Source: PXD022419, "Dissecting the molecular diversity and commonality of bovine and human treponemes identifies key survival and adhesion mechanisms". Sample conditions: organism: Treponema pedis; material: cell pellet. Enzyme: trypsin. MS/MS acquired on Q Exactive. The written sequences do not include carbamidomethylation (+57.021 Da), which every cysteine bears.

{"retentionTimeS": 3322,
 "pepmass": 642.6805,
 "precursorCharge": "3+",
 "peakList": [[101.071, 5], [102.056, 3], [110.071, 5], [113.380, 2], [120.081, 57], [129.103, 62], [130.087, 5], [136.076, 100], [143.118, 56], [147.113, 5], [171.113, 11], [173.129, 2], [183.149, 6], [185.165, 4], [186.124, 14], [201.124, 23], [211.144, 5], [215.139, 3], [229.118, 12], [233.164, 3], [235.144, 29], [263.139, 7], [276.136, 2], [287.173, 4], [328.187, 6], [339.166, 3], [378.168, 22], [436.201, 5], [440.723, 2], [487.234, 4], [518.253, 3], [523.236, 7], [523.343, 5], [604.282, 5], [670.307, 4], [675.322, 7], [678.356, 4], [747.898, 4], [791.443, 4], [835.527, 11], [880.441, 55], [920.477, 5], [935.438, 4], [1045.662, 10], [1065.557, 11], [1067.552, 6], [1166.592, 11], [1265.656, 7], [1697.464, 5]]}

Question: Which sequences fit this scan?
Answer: GIYVDIVTGKPLFSSSDK (confidence 0.99)

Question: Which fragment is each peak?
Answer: y_1 at 147.11; y_4 at 436.20; y_5 at 523.24; y_6 at 670.31; y_8 at 880.44; y_8++ at 440.72; y_10 at 1065.56; y_11 at 1166.59; y_12 at 1265.66; b_2 at 171.11; y_1-H2O at 129.10; y_1-NH3 at 130.09; a_2 at 143.12; int. VT-CO at 173.13; int. PL-CO at 183.15; int. GK at 186.12; int. VT at 201.12; int. PL at 211.14; int. DI at 229.12; int. YV-CO at 235.14; int. YV at 263.14; int. TGK at 287.17; int. VDI at 328.19; int. YVD at 378.17; imm(F) at 120.08; imm(Y) at 136.08

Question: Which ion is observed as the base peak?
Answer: m/z 136.076 corresponds to imm(Y), i.e. the immonium ion of tyrosine.

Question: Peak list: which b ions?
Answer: b2.

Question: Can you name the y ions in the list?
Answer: y1, y4, y5, y6, y8, y10, y11 and y12.

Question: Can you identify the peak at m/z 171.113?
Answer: The ion observed at m/z 171.113 is b_2. It represents the first 2 residues (GI), charge 1+.